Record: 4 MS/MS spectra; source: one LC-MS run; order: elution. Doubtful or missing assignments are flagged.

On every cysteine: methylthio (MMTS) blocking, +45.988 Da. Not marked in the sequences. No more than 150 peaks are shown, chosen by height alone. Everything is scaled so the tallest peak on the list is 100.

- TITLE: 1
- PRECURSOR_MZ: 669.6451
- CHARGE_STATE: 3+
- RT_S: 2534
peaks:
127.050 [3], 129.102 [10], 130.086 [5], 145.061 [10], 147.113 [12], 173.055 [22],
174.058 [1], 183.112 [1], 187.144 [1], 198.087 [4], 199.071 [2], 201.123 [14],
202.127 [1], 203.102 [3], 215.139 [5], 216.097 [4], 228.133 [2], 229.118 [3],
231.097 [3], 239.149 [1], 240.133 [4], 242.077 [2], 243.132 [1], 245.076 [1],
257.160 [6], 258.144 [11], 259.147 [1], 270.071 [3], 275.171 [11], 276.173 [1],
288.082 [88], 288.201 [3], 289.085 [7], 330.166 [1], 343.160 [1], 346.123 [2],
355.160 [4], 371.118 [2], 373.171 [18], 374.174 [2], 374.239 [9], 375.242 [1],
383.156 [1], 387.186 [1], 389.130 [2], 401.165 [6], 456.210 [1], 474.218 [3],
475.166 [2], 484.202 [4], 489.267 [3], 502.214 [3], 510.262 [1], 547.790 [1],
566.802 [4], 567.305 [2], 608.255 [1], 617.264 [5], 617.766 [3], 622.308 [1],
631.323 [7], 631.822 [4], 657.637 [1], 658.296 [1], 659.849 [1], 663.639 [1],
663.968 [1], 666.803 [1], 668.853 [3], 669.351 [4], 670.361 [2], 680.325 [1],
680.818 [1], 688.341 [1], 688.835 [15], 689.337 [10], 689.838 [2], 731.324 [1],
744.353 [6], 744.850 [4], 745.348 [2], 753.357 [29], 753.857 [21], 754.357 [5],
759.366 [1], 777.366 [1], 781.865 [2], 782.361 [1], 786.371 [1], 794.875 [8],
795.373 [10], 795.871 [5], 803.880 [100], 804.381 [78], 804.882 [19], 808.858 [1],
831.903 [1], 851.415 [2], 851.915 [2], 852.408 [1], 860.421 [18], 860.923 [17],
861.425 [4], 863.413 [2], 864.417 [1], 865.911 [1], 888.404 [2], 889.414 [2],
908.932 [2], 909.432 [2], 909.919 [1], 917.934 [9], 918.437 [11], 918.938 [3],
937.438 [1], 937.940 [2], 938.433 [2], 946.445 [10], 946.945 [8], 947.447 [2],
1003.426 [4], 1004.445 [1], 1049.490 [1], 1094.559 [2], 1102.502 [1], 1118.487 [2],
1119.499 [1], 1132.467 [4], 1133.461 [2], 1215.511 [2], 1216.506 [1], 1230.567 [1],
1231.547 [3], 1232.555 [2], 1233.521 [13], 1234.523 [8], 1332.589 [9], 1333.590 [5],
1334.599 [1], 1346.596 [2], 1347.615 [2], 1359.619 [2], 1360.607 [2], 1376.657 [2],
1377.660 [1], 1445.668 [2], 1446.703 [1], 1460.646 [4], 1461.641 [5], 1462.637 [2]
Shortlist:
1) N[Deamidated]GDITEDELRSGTEDVQK: high, 99%
Calculated mass: 2005.9076 Da
Peak annotations: y1 (147.113) | y2 (275.171) | y3 (374.239) | y4 (489.267) | y8 (863.413) | y9²⁺ (510.262) | y10²⁺ (566.802) | y11²⁺ (631.323) | y12 (1376.657) | y12²⁺ (688.835) | y13²⁺ (753.357) | y14²⁺ (803.880) | y15²⁺ (860.421) | y16²⁺ (917.934) | y17²⁺ (946.445) | b2 (173.055) | b3 (288.082) | b4 (401.165) | b5 (502.214) | b11 (1231.547) | y1-H2O (129.102) | y1-NH3 (130.086) | y2-H2O (257.160) | y2-NH3 (258.144) | y12-NH3²⁺ (680.325) | y13-H2O²⁺ (744.353) | y14-H2O²⁺ (794.875) | y14-NH3²⁺ (795.373) | y15-H2O²⁺ (851.415) | y15-NH3²⁺ (851.915) | y16-H2O²⁺ (908.932) | y17-H2O²⁺ (937.438) | y17-NH3²⁺ (937.940) | b3-H2O (270.071) | b4-H2O (383.156) | b5-H2O (484.202) | a2 (145.061) | a4 (373.171) | a5 (474.218) | precursor-H2O³⁺ (663.639) | internal IT-CO (187.144) | internal DI-CO (201.123) | internal TE-CO (203.102) | internal IT (215.139) | internal VQ (228.133) | internal DI (229.118) | internal TE (231.097) | internal EL (243.132) | internal ED (245.076) | internal DIT (330.166) | internal DVQ (343.160) | internal TED (346.123) | internal GDIT (387.186) | internal TEDE (475.166) | b2+i (174.058) | internal DI-CO+i (202.127) | y2-NH3+i (259.147) | y2+i (276.173) | b3+i (289.085) | a4+i (374.174) | y3+i (375.242) | y10²⁺+i (567.305) | y11²⁺+i (631.822) | precursor-H2O³⁺+i (663.968) | y12²⁺+i (689.337) | y12²⁺+2i (689.838) | y13-H2O²⁺+i (744.850) | y13-H2O²⁺+2i (745.348) | y13²⁺+i (753.857) | y13²⁺+2i (754.357) | y14-NH3²⁺+i (795.871) | y14²⁺+i (804.381) | y14²⁺+2i (804.882) | y15²⁺+i (860.923) | y15²⁺+2i (861.425) | y8+i (864.417) | y16-H2O²⁺+i (909.432) | y16²⁺+i (918.437) | y16²⁺+2i (918.938) | y17-NH3²⁺+i (938.433) | y17²⁺+i (946.945) | y17²⁺+2i (947.447) | b11+i (1232.555) | y12+i (1377.660)

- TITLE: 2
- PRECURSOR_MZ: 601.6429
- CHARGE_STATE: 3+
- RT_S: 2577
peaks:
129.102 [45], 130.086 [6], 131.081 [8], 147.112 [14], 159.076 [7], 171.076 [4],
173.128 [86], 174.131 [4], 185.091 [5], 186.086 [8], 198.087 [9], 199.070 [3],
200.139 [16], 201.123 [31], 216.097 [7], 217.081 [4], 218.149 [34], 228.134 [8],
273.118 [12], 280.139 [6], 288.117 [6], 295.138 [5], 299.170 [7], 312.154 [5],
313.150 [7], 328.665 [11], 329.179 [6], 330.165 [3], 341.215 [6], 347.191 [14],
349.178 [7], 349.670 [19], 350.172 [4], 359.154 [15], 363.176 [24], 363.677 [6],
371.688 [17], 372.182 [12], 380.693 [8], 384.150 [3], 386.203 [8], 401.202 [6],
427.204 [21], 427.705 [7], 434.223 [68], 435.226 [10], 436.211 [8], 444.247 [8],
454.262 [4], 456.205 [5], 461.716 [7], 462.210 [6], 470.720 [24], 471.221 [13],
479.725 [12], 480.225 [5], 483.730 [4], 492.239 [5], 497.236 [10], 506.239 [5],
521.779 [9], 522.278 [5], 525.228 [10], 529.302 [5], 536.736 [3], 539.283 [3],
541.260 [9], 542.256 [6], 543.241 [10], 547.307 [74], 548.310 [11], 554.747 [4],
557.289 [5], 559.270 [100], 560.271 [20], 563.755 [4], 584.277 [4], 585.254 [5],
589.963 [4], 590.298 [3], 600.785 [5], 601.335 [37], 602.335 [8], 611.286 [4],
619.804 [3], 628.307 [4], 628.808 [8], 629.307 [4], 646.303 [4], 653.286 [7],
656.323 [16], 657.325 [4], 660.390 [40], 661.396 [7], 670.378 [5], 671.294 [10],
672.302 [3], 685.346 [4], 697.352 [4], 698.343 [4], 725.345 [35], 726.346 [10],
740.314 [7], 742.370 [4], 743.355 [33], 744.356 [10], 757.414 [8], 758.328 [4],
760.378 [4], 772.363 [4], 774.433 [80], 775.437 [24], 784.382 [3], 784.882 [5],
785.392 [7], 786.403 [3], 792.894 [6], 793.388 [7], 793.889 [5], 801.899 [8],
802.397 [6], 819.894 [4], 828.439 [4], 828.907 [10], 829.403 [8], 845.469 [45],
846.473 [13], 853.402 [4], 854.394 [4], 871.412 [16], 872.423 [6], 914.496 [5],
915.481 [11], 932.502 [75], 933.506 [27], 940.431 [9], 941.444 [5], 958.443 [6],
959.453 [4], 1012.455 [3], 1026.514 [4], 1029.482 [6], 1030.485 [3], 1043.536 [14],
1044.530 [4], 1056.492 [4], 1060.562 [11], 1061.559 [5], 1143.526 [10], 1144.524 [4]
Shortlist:
1) SLKDDPSQSANLLSEAK: high, 99%
Calculated mass: 1801.9058 Da
Peak annotations: y1 (147.112) | y2 (218.149) | y3 (347.191) | y4 (434.223) | y5 (547.307) | y6 (660.390) | y7 (774.433) | y8 (845.469) | y9 (932.502) | y10 (1060.562) | y14³⁺ (492.239) | y15²⁺ (801.899) | b2 (201.123) | b4 (444.247) | b5 (559.270) | b5²⁺ (280.139) | b6 (656.323) | b6²⁺ (328.665) | b7 (743.355) | b7²⁺ (372.182) | b8 (871.412) | b8²⁺ (436.211) | b9 (958.443) | b9²⁺ (479.725) | b10 (1029.482) | b11 (1143.526) | b12²⁺ (628.808) | b13²⁺ (685.346) | b15²⁺ (793.388) | b16²⁺ (828.907) | y1-H2O (129.102) | y1-NH3 (130.086) | y2-H2O (200.139) | y3-H2O (329.179) | y3-NH3 (330.165) | y7-NH3 (757.414) | y8-NH3 (828.439) | y9-H2O (914.496) | y9-NH3 (915.481) | y10-NH3 (1043.536) | y10-H2O²⁺ (521.779) | y15-H2O²⁺ (792.894) | b5-H2O (541.260) | b7-H2O (725.345) | b7-H2O²⁺ (363.176) | b8-H2O (853.402) | b8-NH3 (854.394) | b8-H2O²⁺ (427.204) | b9-H2O (940.431) | b9-H2O²⁺ (470.720) | b10-NH3 (1012.455) | b10-H2O²⁺ (506.239) | b11-NH3²⁺ (563.755) | b12-H2O²⁺ (619.804) | b15-H2O²⁺ (784.382) | b16-H2O²⁺ (819.894) | a2 (173.128) | internal SA-CO (131.081) | internal SA (159.076) | internal PS (185.091) | internal AN (186.086) | internal SQ-H2O (198.087) | internal SE-H2O (199.070) | internal SQ (216.097) | internal SE (217.081) | internal NL (228.134) | internal SAN (273.118) | internal SEA (288.117) | internal PSQ-H2O (295.138) | internal ANL (299.170) | internal PSQ (313.150) | internal NLL (341.215) | internal KDD (359.154) | internal SANL (386.203) | internal LSEA (401.202) | internal KDDP (456.205) | internal PSQSA (471.221) | a2+i (174.131) | b7-H2O²⁺+i (363.677) | b8-H2O²⁺+i (427.705) | y4+i (435.226) | b9²⁺+i (480.225) | y10-H2O²⁺+i (522.278) | y5+i (548.310) | b5+i (560.271) | b12²⁺+i (629.307) | b6+i (657.325) | y6+i (661.396) | b7-H2O+i (726.346) | b7+i (744.356) | y7+i (775.437) | b15-H2O²⁺+i (784.882) | b15²⁺+i (793.889) | y15²⁺+i (802.397) | b16²⁺+i (829.403) | y8+i (846.473) | b8+i (872.423) | y9+i (933.506) | b9+i (959.453) | b10+i (1030.485) | y10+i (1061.559) | b11+i (1144.524)

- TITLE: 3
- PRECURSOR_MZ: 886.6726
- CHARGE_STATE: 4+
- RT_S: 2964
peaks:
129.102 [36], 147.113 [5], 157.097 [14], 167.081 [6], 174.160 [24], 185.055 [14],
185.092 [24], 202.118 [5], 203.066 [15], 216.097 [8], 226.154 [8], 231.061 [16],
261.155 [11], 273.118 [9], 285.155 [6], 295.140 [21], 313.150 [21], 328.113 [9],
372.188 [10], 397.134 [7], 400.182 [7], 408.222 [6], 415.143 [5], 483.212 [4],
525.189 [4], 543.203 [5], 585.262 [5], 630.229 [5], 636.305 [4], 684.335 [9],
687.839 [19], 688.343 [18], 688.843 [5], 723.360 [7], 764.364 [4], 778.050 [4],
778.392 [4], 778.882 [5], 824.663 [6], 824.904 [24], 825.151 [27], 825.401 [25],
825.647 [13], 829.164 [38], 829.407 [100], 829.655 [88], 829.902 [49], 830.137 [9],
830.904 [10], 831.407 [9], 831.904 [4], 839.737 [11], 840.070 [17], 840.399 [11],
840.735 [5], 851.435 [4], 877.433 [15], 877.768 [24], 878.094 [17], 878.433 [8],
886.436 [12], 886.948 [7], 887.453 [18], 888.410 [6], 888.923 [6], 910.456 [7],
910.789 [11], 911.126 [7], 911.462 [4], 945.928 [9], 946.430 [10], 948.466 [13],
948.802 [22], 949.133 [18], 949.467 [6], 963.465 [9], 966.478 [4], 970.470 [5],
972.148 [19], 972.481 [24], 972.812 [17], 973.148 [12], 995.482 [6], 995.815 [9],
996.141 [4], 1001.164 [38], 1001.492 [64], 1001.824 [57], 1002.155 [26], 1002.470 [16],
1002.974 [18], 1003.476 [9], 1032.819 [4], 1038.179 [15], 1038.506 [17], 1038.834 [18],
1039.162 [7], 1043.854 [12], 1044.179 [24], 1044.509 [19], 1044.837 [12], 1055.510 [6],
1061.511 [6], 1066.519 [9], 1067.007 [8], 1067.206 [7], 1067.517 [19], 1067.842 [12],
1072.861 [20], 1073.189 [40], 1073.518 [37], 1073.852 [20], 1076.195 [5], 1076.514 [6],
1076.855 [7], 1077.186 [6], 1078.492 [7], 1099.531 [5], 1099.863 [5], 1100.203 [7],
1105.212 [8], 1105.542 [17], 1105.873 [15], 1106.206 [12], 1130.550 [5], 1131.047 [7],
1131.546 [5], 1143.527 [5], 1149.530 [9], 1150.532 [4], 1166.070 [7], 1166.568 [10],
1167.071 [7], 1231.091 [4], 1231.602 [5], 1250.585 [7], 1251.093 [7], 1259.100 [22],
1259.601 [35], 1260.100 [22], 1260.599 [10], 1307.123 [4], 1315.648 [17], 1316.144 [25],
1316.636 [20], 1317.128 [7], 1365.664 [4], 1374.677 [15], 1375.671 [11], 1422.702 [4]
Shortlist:
1) DDPSQSANVLGEAQKLN[Deamidated]DSQAPKADAQQNNFNK: medium, 75%
2) DDPSQSANVLGEAQKLNDSQ[Deamidated]APKADAQQNNFNK: very low, 20%
The fragments leave the site open.
Peak annotations (top candidate): y1 (147.113) | y2 (261.155) | y3 (408.222) | y5 (636.305) | y6 (764.364) | y8 (963.465) | y9 (1078.492) | y10 (1149.530) | y12 (1374.677) | y12²⁺ (687.839) | y13²⁺ (723.360) | y16²⁺ (888.410) | y17²⁺ (945.928) | y18²⁺ (1002.470) | y19²⁺ (1066.519) | y20²⁺ (1130.550) | y21²⁺ (1166.070) | y23²⁺ (1259.100) | y23³⁺ (839.737) | y24²⁺ (1315.648) | y24³⁺ (877.433) | y25³⁺ (910.456) | y26³⁺ (948.466) | y27³⁺ (972.148) | y28³⁺ (1001.164) | y29³⁺ (1043.854) | y30³⁺ (1072.861) | y31³⁺ (1105.212) | b2 (231.061) | b3 (328.113) | b4 (415.143) | b5 (543.203) | b6 (630.229) | y1-H2O (129.102) | y14-NH3²⁺ (778.882) | y23-NH3²⁺ (1250.585) | y24-NH3²⁺ (1307.123) | b4-H2O (397.134) | b5-H2O (525.189) | a2 (203.066) | internal SAN (273.118) | internal ANV (285.155) | internal PSQ-H2O (295.140) | internal PSQ (313.150) | internal SANV (372.188) | internal PSQS (400.182) | internal PSQSAN (585.262) | y12²⁺+i (688.343) | y12²⁺+2i (688.843) | y23³⁺+i (840.070) | y23³⁺+2i (840.399) | y23³⁺+3i (840.735) | y24³⁺+i (877.768) | y25³⁺+i (910.789) | y25³⁺+2i (911.126) | y25³⁺+3i (911.462) | y17²⁺+i (946.430) | y26³⁺+i (948.802) | y26³⁺+2i (949.133) | y26³⁺+3i (949.467) | y27³⁺+i (972.481) | y27³⁺+2i (972.812) | y27³⁺+3i (973.148) | y28³⁺+i (1001.492) | y28³⁺+2i (1001.824) | y28³⁺+3i (1002.155) | y18²⁺+i (1002.974) | y18²⁺+2i (1003.476) | y30³⁺+i (1073.189) | y30³⁺+2i (1073.518) | y30³⁺+3i (1073.852) | y31³⁺+i (1105.542) | y31³⁺+2i (1105.873) | y31³⁺+3i (1106.206) | y20²⁺+i (1131.047) | y20²⁺+2i (1131.546) | y10+i (1150.532) | y21²⁺+i (1166.568) | y21²⁺+2i (1167.071) | y23-NH3²⁺+i (1251.093) | y23²⁺+i (1259.601) | y23²⁺+2i (1260.100) | y23²⁺+3i (1260.599) | y24²⁺+i (1316.144) | y24²⁺+2i (1316.636) | y24²⁺+3i (1317.128) | y12+i (1375.671)

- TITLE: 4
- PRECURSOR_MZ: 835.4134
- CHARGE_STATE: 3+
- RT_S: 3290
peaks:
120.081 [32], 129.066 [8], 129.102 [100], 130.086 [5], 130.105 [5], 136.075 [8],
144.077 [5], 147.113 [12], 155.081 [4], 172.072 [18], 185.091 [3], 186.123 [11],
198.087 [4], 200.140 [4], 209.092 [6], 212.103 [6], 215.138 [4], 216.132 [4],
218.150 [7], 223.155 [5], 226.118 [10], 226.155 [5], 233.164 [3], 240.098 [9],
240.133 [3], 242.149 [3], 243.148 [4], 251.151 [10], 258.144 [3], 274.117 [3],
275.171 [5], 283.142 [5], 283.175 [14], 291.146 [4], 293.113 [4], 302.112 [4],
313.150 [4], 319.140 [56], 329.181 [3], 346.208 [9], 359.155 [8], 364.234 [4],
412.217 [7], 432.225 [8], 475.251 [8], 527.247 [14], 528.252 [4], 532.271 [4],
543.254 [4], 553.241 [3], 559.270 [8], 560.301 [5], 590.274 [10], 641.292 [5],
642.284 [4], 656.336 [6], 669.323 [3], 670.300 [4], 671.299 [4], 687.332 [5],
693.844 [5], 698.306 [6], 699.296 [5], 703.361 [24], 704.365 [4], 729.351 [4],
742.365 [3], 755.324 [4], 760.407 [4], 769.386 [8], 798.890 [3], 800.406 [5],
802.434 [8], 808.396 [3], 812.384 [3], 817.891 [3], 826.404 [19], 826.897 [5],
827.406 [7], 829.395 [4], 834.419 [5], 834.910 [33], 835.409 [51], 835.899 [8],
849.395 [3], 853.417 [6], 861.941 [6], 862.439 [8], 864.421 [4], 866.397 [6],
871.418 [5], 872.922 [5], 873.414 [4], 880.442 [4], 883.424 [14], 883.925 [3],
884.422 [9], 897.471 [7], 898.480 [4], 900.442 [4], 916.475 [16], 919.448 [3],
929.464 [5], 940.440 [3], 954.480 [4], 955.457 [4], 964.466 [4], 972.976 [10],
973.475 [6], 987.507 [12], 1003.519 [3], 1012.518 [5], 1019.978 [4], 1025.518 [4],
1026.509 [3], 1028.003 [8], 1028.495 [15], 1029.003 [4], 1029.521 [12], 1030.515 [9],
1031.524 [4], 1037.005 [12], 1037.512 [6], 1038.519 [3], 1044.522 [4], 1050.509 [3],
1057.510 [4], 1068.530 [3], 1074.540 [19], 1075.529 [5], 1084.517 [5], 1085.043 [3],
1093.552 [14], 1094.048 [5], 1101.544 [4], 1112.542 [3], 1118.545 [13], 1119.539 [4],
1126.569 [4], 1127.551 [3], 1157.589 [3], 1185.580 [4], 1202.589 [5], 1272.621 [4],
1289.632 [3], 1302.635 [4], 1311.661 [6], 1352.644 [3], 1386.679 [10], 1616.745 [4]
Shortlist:
1) NGFIQSLKDDPSQSNN[Deamidated]LLGEAQK: medium, 65%
2) NGFIQSLKDDPSQSN[Deamidated]NLLGEAQK: very low, 30%
The fragments leave the site open.
Peak annotations (top candidate): y1 (147.113) | y2 (275.171) | y3 (346.208) | y4 (475.251) | y5 (532.271) | y9 (987.507) | y10 (1074.540) | y11 (1202.589) | y12 (1289.632) | y13 (1386.679) | y13²⁺ (693.844) | y15 (1616.745) | y16²⁺ (872.922) | y17²⁺ (929.464) | y18²⁺ (972.976) | y19²⁺ (1037.005) | y20²⁺ (1093.552) | b2 (172.072) | b3 (319.140) | b4 (432.225) | b7 (760.407) | b9 (1003.519) | b10 (1118.545) | b12 (1302.635) | y1-H2O (129.102) | y1-NH3 (130.086) | y2-NH3 (258.144) | y3-NH3 (329.181) | y10-NH3 (1057.510) | y11-NH3 (1185.580) | y12-NH3 (1272.621) | y18-NH3²⁺ (964.466) | y19-H2O²⁺ (1028.003) | y19-NH3²⁺ (1028.495) | y20-NH3²⁺ (1085.043) | b3-NH3 (302.112) | b5-NH3 (543.254) | a2 (144.077) | a3 (291.146) | precursor³⁺ (835.409) | internal PSQ (313.150) | internal KDD (359.155) | F immonium (120.081) | y1-H2O+i (130.105) | y18²⁺+i (973.475) | y19-NH3²⁺+i (1029.003) | y19²⁺+i (1037.512) | y20²⁺+i (1094.048) | b10+i (1119.539)

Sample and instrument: Protein digestion was performed with trypsin. Ion dissociation was performed by HCD.